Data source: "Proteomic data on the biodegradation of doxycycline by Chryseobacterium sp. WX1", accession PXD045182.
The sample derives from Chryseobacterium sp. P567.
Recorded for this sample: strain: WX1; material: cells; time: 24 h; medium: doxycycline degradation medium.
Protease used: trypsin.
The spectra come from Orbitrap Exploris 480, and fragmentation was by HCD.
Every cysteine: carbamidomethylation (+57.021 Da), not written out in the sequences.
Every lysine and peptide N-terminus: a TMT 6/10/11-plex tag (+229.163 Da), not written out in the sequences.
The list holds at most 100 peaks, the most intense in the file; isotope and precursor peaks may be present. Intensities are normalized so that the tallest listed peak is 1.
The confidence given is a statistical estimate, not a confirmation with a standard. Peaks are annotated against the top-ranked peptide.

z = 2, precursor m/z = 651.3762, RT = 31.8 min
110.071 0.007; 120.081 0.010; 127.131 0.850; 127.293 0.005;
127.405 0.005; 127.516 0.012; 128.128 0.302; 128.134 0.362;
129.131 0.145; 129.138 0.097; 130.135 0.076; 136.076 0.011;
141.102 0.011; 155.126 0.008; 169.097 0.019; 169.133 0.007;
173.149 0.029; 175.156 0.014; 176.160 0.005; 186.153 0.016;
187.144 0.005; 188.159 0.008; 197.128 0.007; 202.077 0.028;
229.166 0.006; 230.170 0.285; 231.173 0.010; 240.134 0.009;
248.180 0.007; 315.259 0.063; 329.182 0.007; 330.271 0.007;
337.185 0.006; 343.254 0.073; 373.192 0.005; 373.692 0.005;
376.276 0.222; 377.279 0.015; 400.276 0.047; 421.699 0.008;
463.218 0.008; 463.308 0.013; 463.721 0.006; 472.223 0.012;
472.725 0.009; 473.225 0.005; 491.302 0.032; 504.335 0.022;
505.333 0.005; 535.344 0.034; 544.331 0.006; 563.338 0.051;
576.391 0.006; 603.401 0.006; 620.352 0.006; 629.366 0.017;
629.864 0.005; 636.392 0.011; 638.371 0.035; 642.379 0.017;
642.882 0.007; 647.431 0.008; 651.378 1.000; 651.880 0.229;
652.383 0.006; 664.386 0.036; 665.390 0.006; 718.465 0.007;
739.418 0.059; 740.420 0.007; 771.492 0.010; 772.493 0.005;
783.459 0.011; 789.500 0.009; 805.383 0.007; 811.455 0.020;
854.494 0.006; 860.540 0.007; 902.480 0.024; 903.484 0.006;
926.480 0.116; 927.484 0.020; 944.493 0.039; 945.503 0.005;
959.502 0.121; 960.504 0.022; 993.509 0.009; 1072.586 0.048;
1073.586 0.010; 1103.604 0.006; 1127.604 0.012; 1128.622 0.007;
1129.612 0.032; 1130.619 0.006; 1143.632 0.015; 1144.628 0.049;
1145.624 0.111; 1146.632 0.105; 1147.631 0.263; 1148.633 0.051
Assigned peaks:
| m/z | ion |
|---|---|
| 376.28 | y1 +K |
| 491.30 | y2 +D |
| 638.37 | y3 +F |
| 739.42 | y4 +T |
| 902.48 | y5 +Y |
| 959.50 | y6 +G |
| 343.25 | b1 +L |
| 400.28 | b2 +G |
| 563.34 | b3 +Y |
| 664.39 | b4 +T |
| 811.46 | b5 +F |
| 926.48 | b6 +D |
| 315.26 | a1 |
| 535.34 | a3 |
| 636.39 | a4 |
| 783.46 | a5 |
| 642.38 | precursor-H2O²⁺ |
| 651.38 | precursor²⁺ |
| 120.08 | F immonium |
| 136.08 | Y immonium |
| 230.17 | whole tag |
| 127.13 | reporter |
| 128.13 | reporter |
| 128.13 | reporter |
| 129.13 | reporter |
| 129.14 | reporter |
| 130.14 | reporter |
| 231.17 | whole tag+i |
| 377.28 | y1+i |
| 642.88 | precursor-H2O²⁺+i |
| 651.88 | precursor²⁺+i |
| 652.38 | precursor²⁺+2i |
| 665.39 | b4+i |
| 740.42 | y4+i |
| 903.48 | y5+i |
| 927.48 | b6+i |
| 960.50 | y6+i |
Rank 1: LGYTFDK [99%]
Molecular formula: C56[13C]8H98N10[15N]2O16; Error: -4.2 ppm; Matched intensity: 79%; Precursor neutral mass: 1300.738 Da; Termini: one end was not made by the enzyme